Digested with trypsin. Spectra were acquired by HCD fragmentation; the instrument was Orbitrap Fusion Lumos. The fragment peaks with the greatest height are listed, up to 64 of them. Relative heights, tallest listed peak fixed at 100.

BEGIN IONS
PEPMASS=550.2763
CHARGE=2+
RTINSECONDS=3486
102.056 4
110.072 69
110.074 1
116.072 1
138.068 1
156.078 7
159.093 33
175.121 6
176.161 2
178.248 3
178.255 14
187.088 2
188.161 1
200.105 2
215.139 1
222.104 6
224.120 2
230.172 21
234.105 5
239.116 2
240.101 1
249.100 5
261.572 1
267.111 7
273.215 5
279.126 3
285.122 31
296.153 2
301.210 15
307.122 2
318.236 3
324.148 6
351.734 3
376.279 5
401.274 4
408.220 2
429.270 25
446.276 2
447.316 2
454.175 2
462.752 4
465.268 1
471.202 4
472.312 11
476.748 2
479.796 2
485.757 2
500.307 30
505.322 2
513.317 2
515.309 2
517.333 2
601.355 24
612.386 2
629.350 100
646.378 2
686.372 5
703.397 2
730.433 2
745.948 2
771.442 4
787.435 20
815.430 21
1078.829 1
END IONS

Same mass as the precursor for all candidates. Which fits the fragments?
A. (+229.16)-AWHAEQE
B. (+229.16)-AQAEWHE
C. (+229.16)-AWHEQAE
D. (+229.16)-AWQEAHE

B

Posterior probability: 98%
Identified fragments: 285.122 -> y2 +HE, 471.202 -> y3 +W, 301.210 -> b1 +(+229.16)-A, 429.270 -> b2 +Q, 500.307 -> b3 +A, 629.350 -> b4 +E, 815.430 -> b5 +W, 476.748 -> b6++ +H, 267.111 -> y2-H2O, 273.215 -> a1, 401.274 -> a2, 472.312 -> a3, 601.355 -> a4, 787.435 -> a5, 200.105 -> internal QA, 296.153 -> internal WH-CO, 324.148 -> internal WH, 102.056 -> Imm-E, 110.072 -> Imm-H, 159.093 -> Imm-W, 230.172 -> intact tag